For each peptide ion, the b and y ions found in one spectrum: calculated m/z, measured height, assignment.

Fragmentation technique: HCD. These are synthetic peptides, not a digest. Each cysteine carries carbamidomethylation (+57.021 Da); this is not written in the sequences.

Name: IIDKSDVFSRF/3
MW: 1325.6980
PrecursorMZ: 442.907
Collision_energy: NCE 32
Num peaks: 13
166.086 17 y1
227.175 6 b2
409.219 38 y3
493.259 25 y8++
550.772 22 y9++
556.288 65 y4
607.314 13 y10++
655.356 40 y5
672.356 8 b6
770.383 35 y6
857.415 100 y7
985.510 10 y8
1100.537 7 y9

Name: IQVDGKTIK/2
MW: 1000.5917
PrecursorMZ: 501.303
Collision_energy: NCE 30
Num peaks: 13
147.113 16 y1
242.150 56 b2
260.197 3 y2
331.198 1 y6++
341.218 5 b3
361.245 5 y3
380.732 2 y7++
444.761 18 y8++
546.361 15 y5
661.388 31 y6
760.456 100 y7
855.493 4 b8
888.515 15 y8

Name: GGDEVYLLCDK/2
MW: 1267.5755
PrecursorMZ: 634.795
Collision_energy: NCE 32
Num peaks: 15
115.050 6 b2
147.113 5 y1
230.077 35 b3
262.140 13 y2
359.120 29 b4
422.170 60 y3
458.188 9 b5
535.254 50 y4
621.251 2 b6
648.339 39 y5
734.336 2 b7
811.402 100 y6
910.470 27 y7
1039.513 5 y8
1154.540 1 y9

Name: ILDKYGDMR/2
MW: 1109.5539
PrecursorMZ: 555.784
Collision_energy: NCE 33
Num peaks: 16
175.119 7 y1
227.175 13 b2
306.159 100 y2
342.202 8 b3
385.187 14 y6++
421.186 2 y3
442.700 21 y7++
470.297 3 b4
478.208 20 y4
499.242 38 y8++
633.361 7 b5
641.271 50 y5
769.366 24 y6
805.409 15 b7
884.393 62 y7
997.477 12 y8

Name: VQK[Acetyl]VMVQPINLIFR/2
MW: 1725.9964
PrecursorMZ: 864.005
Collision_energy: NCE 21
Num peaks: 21
175.119 3 y1
228.134 10 b2
322.187 13 y2
398.240 64 b3
435.271 5 y3
497.308 47 b4
548.355 3 y4
628.349 33 b5
662.398 9 y5
727.417 43 b6
750.442 39 y12++
814.471 11 y13++
855.476 46 b7
872.535 100 y7
1000.594 80 y8
1099.662 40 y9
1230.703 69 y10
1292.740 6 b11
1329.771 40 y11
1405.824 3 b12
1499.877 15 y12

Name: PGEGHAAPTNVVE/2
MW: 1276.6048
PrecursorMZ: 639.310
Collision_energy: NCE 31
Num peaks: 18
148.060 18 y1
247.129 36 y2
284.124 2 b3
346.197 1 y3
409.693 2 b9++
466.715 100 b10++
478.204 6 b5
516.249 56 b11++
549.242 10 b6
565.783 3 b12++
620.279 32 b7
658.341 5 y6
717.331 1 b8
729.378 2 y7
818.379 6 b9
932.422 47 b10
1031.490 36 b11
1130.559 2 b12

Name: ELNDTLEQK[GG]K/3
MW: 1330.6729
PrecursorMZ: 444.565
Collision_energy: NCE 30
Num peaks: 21
147.113 23 y1
195.129 2 y2++
243.134 19 b2
259.158 3 y3++
323.680 3 y4++
357.177 3 b3
380.222 15 y5++
389.251 66 y2
430.745 10 y6++
472.204 6 b4
488.259 18 y7++
517.309 41 y3
545.280 10 y8++
573.251 20 b5
593.291 2 b9++
601.822 4 y9++
646.352 100 y4
686.336 2 b6
759.436 41 y5
860.484 17 y6
975.511 8 y7

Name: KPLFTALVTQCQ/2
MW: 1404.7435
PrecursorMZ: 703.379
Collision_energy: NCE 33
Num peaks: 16
147.076 100 y1
226.155 4 b2
307.107 78 y2
339.239 5 b3
386.242 1 b7++
435.166 5 y3
486.307 8 b4
536.213 5 y4
587.355 5 b5
630.344 3 b11++
658.392 11 b6
771.476 23 b7
870.545 28 b8
971.592 9 b9
1099.651 12 b10
1259.682 3 b11

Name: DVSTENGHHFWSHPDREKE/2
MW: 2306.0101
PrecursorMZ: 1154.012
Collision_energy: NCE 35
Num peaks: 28
215.103 17 b2
276.155 4 y2
302.135 6 b3
532.225 3 b5
561.299 61 y4
676.326 4 y5
703.289 10 b7
734.342 8 y11++
773.379 100 y6
802.871 6 y12++
831.382 10 y13++
840.348 30 b8
888.404 15 y14++
910.438 35 y7
951.917 4 b16++
952.925 7 y15++
977.407 29 b9
997.470 39 y8
1003.449 11 y16++
1016.438 4 b17++
1046.965 13 y17++
1080.486 19 b18++
1096.499 19 y18++
1124.476 18 b10
1183.549 39 y9
1310.555 5 b11
1330.617 27 y10
1467.676 11 y11